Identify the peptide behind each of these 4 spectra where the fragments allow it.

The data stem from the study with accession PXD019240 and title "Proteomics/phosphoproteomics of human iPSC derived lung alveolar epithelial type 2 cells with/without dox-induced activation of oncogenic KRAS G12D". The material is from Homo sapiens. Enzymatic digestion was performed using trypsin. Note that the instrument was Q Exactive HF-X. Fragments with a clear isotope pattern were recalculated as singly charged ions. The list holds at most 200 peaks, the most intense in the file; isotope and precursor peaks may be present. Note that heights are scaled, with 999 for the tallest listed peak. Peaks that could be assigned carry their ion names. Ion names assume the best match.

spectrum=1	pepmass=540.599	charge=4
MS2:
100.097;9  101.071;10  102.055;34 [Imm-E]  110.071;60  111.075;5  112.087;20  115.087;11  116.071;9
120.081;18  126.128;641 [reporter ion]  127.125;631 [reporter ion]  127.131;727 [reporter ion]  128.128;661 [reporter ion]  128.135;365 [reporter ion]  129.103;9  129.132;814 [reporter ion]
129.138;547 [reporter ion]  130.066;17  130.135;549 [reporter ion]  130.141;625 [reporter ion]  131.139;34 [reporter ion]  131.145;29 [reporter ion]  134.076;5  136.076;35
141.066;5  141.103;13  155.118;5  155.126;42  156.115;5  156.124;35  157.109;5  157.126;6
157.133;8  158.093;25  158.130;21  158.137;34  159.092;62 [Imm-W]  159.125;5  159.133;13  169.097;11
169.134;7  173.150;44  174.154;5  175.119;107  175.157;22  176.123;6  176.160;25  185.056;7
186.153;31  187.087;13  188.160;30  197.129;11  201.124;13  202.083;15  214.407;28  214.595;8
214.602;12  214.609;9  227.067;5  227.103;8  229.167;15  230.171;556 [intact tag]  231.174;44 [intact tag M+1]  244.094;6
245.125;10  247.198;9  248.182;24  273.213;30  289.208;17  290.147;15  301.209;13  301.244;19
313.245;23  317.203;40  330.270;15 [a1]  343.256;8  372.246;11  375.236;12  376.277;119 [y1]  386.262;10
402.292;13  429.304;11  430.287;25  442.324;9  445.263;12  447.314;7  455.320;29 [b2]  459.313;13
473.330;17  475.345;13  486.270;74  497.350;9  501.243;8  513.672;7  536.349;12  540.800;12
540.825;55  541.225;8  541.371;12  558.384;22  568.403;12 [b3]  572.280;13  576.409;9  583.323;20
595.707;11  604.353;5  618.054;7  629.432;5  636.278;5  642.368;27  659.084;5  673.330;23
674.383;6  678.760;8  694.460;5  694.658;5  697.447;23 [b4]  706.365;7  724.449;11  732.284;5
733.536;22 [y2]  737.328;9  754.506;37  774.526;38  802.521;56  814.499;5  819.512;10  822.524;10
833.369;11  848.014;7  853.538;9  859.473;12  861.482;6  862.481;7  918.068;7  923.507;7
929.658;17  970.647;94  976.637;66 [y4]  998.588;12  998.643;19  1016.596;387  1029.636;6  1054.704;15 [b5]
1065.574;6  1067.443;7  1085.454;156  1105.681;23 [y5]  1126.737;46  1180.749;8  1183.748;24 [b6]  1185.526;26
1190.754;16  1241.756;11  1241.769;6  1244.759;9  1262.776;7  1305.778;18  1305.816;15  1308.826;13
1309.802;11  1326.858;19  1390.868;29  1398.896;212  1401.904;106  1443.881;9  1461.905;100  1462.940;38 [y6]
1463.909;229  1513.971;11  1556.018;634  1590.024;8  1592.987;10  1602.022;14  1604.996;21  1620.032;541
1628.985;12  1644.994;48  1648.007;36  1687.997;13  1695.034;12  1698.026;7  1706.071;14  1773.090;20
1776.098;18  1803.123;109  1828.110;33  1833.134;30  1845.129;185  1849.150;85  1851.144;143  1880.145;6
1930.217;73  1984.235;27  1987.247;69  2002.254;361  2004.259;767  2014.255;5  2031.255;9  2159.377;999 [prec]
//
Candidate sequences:
1) K(+229.16)PLEK(+229.16)EGWK(+229.16)K(+229.16) (weak, 45%)
2) (+229.16)-KPLEK(+229.16)EGWK(+229.16)K(+229.16) (weak, 45%)

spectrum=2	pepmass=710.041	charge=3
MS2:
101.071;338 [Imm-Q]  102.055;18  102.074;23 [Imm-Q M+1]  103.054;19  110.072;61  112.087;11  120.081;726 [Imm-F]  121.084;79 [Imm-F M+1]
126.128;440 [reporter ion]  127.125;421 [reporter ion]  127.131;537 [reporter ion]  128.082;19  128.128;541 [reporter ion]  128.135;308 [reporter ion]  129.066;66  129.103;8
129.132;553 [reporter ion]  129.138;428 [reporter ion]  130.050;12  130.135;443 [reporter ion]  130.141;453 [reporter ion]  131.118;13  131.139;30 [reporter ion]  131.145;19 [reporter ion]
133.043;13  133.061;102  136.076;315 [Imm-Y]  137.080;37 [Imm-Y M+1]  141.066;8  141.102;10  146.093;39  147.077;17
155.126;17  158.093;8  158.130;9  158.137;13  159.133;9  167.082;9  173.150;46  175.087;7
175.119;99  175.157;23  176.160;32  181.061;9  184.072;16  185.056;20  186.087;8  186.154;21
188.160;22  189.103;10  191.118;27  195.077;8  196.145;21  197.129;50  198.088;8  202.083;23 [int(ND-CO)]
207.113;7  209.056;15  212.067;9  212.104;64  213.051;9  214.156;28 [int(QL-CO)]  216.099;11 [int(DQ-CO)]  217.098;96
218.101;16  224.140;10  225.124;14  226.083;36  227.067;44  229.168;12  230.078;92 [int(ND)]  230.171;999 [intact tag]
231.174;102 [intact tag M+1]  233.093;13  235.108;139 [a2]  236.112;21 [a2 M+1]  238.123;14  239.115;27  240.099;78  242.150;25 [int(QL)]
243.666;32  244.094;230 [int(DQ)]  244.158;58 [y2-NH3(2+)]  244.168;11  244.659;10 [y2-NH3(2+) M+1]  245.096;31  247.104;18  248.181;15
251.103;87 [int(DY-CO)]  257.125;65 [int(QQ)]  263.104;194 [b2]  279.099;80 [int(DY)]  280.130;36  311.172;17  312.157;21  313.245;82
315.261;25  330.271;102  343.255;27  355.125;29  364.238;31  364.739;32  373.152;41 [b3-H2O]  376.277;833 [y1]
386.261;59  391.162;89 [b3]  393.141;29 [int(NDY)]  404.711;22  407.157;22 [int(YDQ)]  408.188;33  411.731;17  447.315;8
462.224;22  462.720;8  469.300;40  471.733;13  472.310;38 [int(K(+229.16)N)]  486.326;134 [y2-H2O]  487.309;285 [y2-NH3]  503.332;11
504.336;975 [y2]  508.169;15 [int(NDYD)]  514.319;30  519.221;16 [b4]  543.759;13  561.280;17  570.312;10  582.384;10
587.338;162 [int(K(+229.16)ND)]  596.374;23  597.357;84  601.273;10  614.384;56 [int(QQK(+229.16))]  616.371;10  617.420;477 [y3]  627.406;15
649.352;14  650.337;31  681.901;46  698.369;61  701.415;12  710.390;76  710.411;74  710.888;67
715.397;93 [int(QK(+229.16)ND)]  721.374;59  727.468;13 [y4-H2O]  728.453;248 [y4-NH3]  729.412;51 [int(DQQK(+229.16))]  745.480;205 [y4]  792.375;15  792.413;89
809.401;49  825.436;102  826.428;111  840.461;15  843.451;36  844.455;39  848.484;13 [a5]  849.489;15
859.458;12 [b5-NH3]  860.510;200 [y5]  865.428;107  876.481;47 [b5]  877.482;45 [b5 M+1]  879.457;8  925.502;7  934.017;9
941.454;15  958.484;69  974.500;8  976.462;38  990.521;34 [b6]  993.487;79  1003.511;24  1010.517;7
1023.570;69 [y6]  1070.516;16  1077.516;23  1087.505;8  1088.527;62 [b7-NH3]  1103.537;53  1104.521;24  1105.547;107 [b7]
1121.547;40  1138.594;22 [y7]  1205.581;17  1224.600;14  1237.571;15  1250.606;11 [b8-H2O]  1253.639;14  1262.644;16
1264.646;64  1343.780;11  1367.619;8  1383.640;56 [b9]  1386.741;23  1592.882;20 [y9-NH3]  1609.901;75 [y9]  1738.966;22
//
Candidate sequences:
1) FDQQK(+229.16)NDYDQLQK(+229.16) (very strong, 99%)

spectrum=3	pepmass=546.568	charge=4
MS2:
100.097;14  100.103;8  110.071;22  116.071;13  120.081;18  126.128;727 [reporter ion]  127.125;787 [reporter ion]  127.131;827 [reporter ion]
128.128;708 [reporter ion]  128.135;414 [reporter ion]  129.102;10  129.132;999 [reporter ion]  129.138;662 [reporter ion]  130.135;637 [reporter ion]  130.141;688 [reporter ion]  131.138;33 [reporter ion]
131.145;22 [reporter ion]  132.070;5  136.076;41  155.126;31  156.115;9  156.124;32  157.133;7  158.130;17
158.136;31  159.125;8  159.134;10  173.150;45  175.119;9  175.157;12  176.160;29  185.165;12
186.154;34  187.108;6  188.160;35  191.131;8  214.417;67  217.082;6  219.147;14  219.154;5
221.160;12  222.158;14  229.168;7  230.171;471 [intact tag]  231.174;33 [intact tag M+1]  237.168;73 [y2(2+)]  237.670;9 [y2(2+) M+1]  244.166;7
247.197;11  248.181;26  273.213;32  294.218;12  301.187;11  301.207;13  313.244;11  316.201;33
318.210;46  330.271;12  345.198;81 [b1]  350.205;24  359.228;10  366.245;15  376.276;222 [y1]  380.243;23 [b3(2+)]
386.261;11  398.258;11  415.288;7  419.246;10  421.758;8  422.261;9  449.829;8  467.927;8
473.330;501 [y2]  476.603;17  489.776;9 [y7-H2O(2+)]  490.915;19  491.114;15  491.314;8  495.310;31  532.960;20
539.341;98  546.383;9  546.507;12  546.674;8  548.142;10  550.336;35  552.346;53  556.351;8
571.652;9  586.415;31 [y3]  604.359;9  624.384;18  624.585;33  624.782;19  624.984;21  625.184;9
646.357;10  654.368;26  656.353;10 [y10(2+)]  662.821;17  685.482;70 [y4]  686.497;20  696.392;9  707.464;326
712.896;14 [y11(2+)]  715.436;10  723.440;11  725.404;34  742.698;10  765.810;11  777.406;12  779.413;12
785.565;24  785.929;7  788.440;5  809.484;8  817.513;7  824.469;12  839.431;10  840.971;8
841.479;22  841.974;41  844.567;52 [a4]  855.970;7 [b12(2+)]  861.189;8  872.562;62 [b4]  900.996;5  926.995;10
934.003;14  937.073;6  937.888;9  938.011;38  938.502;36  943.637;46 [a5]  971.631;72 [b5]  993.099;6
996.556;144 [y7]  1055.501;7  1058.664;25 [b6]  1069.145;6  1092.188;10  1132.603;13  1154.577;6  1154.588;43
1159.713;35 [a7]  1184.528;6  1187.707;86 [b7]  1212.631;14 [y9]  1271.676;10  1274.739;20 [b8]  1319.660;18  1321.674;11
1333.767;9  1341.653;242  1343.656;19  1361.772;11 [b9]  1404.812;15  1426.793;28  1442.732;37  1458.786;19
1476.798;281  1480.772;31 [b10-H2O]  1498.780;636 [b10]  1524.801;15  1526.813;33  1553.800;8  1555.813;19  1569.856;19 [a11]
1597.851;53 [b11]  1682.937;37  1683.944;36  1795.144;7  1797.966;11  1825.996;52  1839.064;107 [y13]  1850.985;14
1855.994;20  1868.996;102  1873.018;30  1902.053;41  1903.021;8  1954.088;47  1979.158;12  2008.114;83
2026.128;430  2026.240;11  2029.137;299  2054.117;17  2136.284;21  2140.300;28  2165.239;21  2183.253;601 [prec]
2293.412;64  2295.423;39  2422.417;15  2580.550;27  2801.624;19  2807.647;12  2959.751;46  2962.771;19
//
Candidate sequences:
1) (+229.16)-DGK(+229.16)LVSESSDVLPK(+229.16) with a sodium ion in place of a proton (+21.982 Da); the site is not settled (strong, 90%)

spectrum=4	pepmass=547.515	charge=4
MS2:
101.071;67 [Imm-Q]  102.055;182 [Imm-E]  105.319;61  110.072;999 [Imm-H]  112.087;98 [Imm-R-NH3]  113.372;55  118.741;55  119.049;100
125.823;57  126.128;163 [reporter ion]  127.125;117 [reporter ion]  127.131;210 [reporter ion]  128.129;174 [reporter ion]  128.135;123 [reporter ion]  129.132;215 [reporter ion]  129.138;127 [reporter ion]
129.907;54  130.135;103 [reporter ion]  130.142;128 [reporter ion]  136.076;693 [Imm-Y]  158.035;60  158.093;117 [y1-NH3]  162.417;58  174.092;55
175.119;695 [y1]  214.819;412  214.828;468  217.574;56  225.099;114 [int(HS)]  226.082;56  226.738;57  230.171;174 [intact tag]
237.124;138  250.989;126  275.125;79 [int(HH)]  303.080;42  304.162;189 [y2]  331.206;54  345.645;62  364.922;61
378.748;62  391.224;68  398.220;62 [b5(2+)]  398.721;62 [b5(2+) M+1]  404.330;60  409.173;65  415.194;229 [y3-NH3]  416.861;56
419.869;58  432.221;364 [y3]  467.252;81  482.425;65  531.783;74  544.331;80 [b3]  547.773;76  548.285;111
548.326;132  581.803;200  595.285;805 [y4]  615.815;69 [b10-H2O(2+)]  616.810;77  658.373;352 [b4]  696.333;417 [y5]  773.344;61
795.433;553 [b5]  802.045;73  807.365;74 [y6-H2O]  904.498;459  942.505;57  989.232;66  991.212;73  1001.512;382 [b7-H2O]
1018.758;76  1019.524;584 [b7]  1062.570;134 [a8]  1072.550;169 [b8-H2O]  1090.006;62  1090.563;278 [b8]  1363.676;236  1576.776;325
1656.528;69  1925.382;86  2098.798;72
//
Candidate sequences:
1) (+229.16)-SQVNHHSAASNETYQER (very strong, 99%)